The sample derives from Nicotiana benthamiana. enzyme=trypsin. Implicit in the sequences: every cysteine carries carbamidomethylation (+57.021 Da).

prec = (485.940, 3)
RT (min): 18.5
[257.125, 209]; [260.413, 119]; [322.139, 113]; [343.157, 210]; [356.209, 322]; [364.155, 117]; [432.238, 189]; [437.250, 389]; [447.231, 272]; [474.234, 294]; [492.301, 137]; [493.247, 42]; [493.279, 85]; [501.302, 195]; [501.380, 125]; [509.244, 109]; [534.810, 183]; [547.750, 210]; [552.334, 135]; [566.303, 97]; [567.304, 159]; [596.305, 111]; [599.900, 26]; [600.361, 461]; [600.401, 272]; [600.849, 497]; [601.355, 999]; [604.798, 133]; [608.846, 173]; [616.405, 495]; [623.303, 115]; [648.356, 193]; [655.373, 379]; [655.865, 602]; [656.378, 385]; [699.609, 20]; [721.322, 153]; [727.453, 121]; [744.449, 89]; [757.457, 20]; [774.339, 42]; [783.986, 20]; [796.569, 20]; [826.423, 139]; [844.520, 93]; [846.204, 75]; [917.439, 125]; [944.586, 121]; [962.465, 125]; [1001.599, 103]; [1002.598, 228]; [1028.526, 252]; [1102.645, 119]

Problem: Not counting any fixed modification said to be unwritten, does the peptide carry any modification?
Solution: No, none.

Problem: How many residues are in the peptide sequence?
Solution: Residue count: 14.

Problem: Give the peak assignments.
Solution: 501.38 [y4] | 616.41 [y5 +D] | 744.45 [y6 +Q] | 944.59 [y8 +TV] | 1001.60 [y9 +G] | 501.30 [y9++] | 1102.65 [y10 +T] | 600.36 [y11++ +P] | 257.13 [b3 +GAQ] | 492.30 [y9-H2O++] | 655.37 [y12-H2O++] | 655.87 [y12-NH3++]

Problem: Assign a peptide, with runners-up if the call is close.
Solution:
1. GAQPTGTVQDILKK, probability 0.99

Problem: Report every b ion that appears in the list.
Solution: b3.